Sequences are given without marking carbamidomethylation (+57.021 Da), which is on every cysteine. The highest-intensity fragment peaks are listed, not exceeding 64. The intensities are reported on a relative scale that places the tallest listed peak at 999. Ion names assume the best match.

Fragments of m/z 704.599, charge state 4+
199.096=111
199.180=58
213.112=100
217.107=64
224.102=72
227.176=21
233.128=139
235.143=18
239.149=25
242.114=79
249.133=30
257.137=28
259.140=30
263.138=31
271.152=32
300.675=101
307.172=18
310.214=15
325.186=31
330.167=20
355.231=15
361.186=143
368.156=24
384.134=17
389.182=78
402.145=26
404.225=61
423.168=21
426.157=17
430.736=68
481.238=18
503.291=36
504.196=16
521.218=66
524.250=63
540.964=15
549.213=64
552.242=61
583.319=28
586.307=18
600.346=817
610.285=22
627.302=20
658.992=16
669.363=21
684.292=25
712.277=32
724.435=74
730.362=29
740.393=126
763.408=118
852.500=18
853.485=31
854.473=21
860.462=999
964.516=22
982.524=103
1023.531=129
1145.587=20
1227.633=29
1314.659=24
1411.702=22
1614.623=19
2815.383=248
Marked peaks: 199.180 (a2), 224.102 (internal-PSG-H2O), 227.176 (b2), 235.143 (internal-YV-CO), 242.114 (internal-PSG), 259.140 (y2-NH3), 263.138 (internal-YV), 300.675 (y5 2+), 325.186 (internal-PVQ), 355.231 (b3), 389.182 (internal-PSGF), 402.145 (internal-CPSG), 404.225 (y3), 423.168 (internal-YVC), 430.736 (y7 2+), 503.291 (y4), 552.242 (internal-PSGFY), 583.319 (y5-NH3), 600.346 (y5), 669.363 (b6), 740.393 (b7), 763.408 (y6), 853.485 (b8), 860.462 (y7), 964.516 (b9-H2O), 982.524 (b9), 1023.531 (y8), 1145.587 (b10), 1227.633 (y10), 1314.659 (y11), 1411.702 (y12), 2815.383 (parent)
Candidate sequences:
#1 LLQEGQALEYVCPSGFYPYPVQTR | very high
Elemental formula: C129H191N31O38S | Calculated monoisotopic mass: 2814.3687 Da | Intensity explained: 73% | Bonds covered: 16 of 23 | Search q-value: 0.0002 | Taxon: Homo sapiens | Observed mass: 2814.367 Da | Residues the ladder does not order: E4-Q6, V11-C12, G15-F16, Q22-R24

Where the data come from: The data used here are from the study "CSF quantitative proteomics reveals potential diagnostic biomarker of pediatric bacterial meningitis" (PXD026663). The sample comes from Homo sapiens. The sample: material: cerebrospinal fluid. Proteins were digested with trypsin. The spectra were recorded on Q Exactive. Peaks come from MaxQuant's processed lists, in which most multiply charged fragments are given as 1+.